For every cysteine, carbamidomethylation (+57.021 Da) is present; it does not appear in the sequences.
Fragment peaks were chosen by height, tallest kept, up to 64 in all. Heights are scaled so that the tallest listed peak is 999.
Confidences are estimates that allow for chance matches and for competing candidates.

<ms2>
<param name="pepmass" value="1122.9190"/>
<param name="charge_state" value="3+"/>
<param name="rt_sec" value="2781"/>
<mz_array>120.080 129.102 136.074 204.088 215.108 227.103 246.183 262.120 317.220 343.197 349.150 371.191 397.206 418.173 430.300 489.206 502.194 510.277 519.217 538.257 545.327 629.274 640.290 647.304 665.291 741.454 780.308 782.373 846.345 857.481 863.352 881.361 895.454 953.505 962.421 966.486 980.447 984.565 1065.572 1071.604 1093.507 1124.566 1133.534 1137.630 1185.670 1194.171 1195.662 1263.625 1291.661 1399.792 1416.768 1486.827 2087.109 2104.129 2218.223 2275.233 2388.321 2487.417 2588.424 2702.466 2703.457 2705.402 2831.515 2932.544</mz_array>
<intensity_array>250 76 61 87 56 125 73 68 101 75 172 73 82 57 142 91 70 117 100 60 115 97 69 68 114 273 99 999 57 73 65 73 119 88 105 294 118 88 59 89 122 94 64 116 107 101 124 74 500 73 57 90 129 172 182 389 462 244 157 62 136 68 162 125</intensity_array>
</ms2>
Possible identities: {"GGFSSTQDTVLGLQALSAFSSQLSKDPVDLAVK": "99%"}
Mods: none
Molecular formula: C148H240N38O51
Taxon: Ornithodoros moubata
Precursor neutral mass: 3365.735 Da
Order not shown by the fragments: G1-F3, S5-Q7, G12-L13, Q14-F19, S21-L23, K25-D26, P27-V28, V32-K33
Interpreted peaks:
* 120.080 = Imm-F
* 129.102 = y1-H2O
* 246.183 = y2
* 262.120 = b3
* 317.220 = y3
* 343.197 = int ALSA
* 349.150 = b4
* 418.173 = b5-H2O
* 430.300 = y4
* 519.217 = b6-H2O
* 545.327 = y5
* 665.291 = b7
* 741.454 = y7
* 780.308 = b8
* 863.352 = b9-H2O
* 881.361 = b9
* 962.421 = b10-H2O
* 980.447 = b10
* 984.565 = y9
* 1071.604 = y10
* 1093.507 = b11
* 1133.534 = b12-NH3
* 1137.630 = y22^2+
* 1185.670 = y23-NH3^2+
* 1194.171 = y23^2+
* 1263.625 = b13
* 1399.792 = y13
* 1486.827 = y14
* 2087.109 = y20-NH3
* 2104.129 = y20
* 2702.466 = y26
* 2703.457 = y26 iso1
* 2705.402 = b27-H2O

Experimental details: The sample was prepared from Ornithodoros moubata. Experimental condition: material: saliva; time: adult, newly moulted, 4 months old; treatment: pilocarpine-stimulated salivation. The proteins were cleaved with trypsin. The peptides were measured on TripleTOF 6600.